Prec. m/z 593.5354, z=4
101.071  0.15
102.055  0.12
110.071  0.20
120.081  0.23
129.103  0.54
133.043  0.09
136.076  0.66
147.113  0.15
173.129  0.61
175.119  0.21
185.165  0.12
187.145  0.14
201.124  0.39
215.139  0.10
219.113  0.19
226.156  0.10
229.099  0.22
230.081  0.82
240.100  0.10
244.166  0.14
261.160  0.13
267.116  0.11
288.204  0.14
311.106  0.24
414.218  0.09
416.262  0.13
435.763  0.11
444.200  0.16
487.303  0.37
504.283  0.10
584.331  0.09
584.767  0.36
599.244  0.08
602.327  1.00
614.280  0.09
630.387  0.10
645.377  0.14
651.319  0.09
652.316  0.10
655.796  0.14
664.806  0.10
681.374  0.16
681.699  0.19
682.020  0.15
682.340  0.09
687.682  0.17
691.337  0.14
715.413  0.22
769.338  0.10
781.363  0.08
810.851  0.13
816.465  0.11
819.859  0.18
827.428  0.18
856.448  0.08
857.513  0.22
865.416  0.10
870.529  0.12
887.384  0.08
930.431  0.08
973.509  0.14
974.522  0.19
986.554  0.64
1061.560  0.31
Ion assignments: y1 +R 175.119, y2 +L 288.204, y3 +Q 416.262, y4 +A 487.303, y5 +D 602.327, y6 +I 715.413, y7 +T 816.465, y9 +GT 974.522, y10 +S 1061.560, y16^2 856.448, y19^3 +PN[Deamidated]H 687.682, b2 +YM[Oxidation] 311.106, b10^2 599.244, b11^2 +I 655.796, b14-H2O^2 769.338, b15-H2O^2 819.859, imm(Q) 101.071, imm(H) 110.071, imm(Y) 136.076
Potential peptides:
1. YM[Oxidation]PN[Deamidated]HAMTPHISGTTIDAQLR (very likely, 90%)
Chemical formula: C101H159N29O33S2
Theoretical neutral mass: 2370.1097 Da
Error: +1.2 ppm
Intensity explained: 36%
Bonds covered: 12 of 20
Residues the ladder does not order: Y1-M2, P3-H5, A6-H10, G13-T14

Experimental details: Bead-beating lysis in 5% SDS, S-Trap digestion with trypsin, 1 µg peptides on 75 cm PepMap C18 nanoLC, 140 min gradient, Orbitrap Exploris 480 DDA top-15. Experimental condition: material: tempeh; extract: SDS lysate, S-Trap tryptic peptides. Protein cleavage by trypsin. Instrument: Orbitrap Exploris 480 (fragmentation by HCD).